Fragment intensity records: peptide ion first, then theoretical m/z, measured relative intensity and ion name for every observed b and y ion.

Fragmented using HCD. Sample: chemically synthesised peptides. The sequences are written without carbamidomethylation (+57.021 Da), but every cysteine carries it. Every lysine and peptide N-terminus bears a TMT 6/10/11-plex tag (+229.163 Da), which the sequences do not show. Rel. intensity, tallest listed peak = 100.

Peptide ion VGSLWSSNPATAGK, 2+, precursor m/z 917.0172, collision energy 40
773.4719=100 = y6
473.2921=95 = b3
376.2757=70 = y1
586.3762=70 = b4
433.2972=67 = y2
329.2386=64 = b1
1061.5789=59 = y9
504.3343=49 = y3
386.2601=42 = b2
605.3820=37 = y4
772.4555=33 = b5
1060.5625=25 = b8
859.4875=21 = b6
946.5195=12 = b7
887.5148=10 = y7
974.5468=10 = y8
676.4191=7 = y5
1247.6582=5 = y10

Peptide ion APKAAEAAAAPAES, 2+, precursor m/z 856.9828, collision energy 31
655.8953=100 = b10++
403.1823=60 = y4
620.3767=55 = b9++
584.8582=23 = b8++
804.4615=13 = b13++
474.2195=10 = y5
301.2073=9 = b1
549.3396=9 = b7++
739.9402=9 = b12++
235.0925=5 = y2
1310.7832=5 = b10
306.1296=3 = y3
1239.7461=3 = b9
704.4216=2 = b11++
1168.7090=2 = b8
1026.6348=1 = b6
1097.6719=1 = b7

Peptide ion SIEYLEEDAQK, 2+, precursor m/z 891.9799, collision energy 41
559.3289=100 = b3
317.2022=92 = b1
722.3922=47 = b4
376.2757=37 = y1
575.3714=37 = y3
430.2863=36 = b2
835.4763=18 = b5
504.3343=15 = y2
1208.5884=15 = b8
964.5189=12 = b6
690.3984=10 = y4
819.4410=8 = y5
948.4836=6 = y6
1061.5676=4 = y7
1093.5615=4 = b7
1224.6310=3 = y8
1279.6255=2 = b9
1353.6736=2 = y9

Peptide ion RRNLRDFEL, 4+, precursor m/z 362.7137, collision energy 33
347.5473=100 = b6+++
132.1019=27 = y1
439.5844=21 = b8+++
309.2050=18 = b5+++
396.5702=14 = b7+++
271.6898=5 = b2++
463.3039=5 = b5++
328.7113=4 = b3++
385.2534=4 = b4++
193.6393=2 = b1++
386.2713=2 = b1
594.3516=2 = b7++

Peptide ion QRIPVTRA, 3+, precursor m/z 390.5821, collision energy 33
543.3250=100 = y5
257.6686=76 = b2++
358.2288=21 = b1
412.2712=19 = b5++
446.2722=19 = y4
272.1661=18 = y5++
656.4090=17 = y6
462.7950=14 = b6++
347.2037=12 = y3
314.2106=9 = b3++
362.7370=4 = b4++
514.3299=3 = b2
246.1561=2 = y2

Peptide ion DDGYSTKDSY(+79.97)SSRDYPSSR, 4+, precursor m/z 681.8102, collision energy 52
609.2991=100 = y5
175.1190=87 = y1
460.2241=87 = b2
446.2358=76 = y4
517.2455=76 = b3
345.1971=42 = b1
680.3089=28 = b4
349.1830=20 = y3
670.8403=20 = b8++
724.3260=20 = y6
262.1510=19 = y2
767.3409=15 = b5
653.3000=12 = y14+++
692.7801=5 = y11++
868.3886=5 = b6
714.3564=4 = b9++
484.2332=2 = y8++
613.3269=2 = b7++

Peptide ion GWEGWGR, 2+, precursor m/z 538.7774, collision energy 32
475.2412=100 = y4
175.1190=93 = y1
602.3136=79 = b3
659.3350=70 = b4
845.4144=40 = b5
902.4358=40 = b6
473.2710=25 = b2
287.1917=22 = b1
790.3631=13 = y6
604.2838=10 = y5
232.1404=8 = y2
418.2197=5 = y3

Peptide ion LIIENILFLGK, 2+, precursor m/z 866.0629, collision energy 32
456.3383=100 = b2
343.2543=88 = b1
433.2972=75 = y2
806.5338=75 = y5
693.4497=62 = y4
925.5920=62 = b6
546.3813=50 = y3
569.4224=50 = b3
698.4650=50 = b4
812.5079=50 = b5
1038.6760=50 = b7
1162.7034=50 = y8
1275.7874=50 = y9
1033.6608=38 = y7
1185.7445=38 = b8
1388.8715=38 = y10
376.2757=25 = y1
919.6178=25 = y6
1298.8285=25 = b9

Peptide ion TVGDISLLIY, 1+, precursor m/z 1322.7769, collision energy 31
1028.6189=100 = b8
602.3347=77 = b4
915.5349=73 = b7
802.4508=55 = b6
1141.7030=41 = b9
715.4188=30 = b5
331.2179=11 = b1
430.2863=9 = b2
487.3078=6 = b3

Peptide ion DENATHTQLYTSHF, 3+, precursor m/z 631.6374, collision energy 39
760.3675=100 = b5
563.7700=97 = b8++
588.2827=82 = b3
303.1452=80 = y2
499.7407=74 = b7++
659.3198=71 = b4
620.3120=58 = b9++
345.1971=52 = b1
449.2168=48 = b6++
491.2249=36 = y4
474.2397=35 = b2
390.1772=19 = y3
166.0863=15 = y1
897.4264=9 = b6
654.2882=8 = y5
767.3723=7 = y6

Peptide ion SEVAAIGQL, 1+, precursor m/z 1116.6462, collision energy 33
687.3875=100 = b5
616.3503=61 = b4
800.4716=46 = b6
545.3132=34 = b3
446.2448=29 = b2
857.4930=16 = b7
985.5516=12 = b8
317.2022=5 = b1

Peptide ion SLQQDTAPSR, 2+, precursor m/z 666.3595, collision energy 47
531.2885=100 = y5
317.2022=81 = b1
175.1190=72 = y1
558.3448=59 = b3
801.4304=54 = b5
430.2863=48 = b2
359.2037=36 = y3
430.2408=17 = y4
902.4781=14 = b6
686.4034=11 = b4
646.3155=8 = y6
262.1510=6 = y2
774.3741=6 = y7
1015.5167=5 = y9
973.5152=3 = b7

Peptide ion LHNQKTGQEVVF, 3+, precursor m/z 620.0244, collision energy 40
747.9251=100 = b9++
480.3132=90 = b2
683.4038=85 = b8++
343.2543=83 = b1
166.0863=71 = y1
540.3399=70 = b5++
297.6817=52 = b3++
619.3745=51 = b7++
361.7110=50 = b4++
265.1547=33 = y2
240.6602=32 = b2++
594.3561=30 = b3
590.8638=27 = b6++
722.4147=11 = b4
797.4593=10 = b10++

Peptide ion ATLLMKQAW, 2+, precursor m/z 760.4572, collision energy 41
628.4232=100 = b4
515.3391=97 = b3
402.2550=66 = b2
301.2073=43 = b1
759.4636=40 = b5
558.8644=29 = b6++
622.8937=29 = b7++
892.4912=22 = y5
761.4507=21 = y4
1005.5753=11 = y6
658.4122=9 = b8++
1219.7070=7 = y8
205.0972=6 = y1
1118.6593=5 = y7
276.1343=1 = y2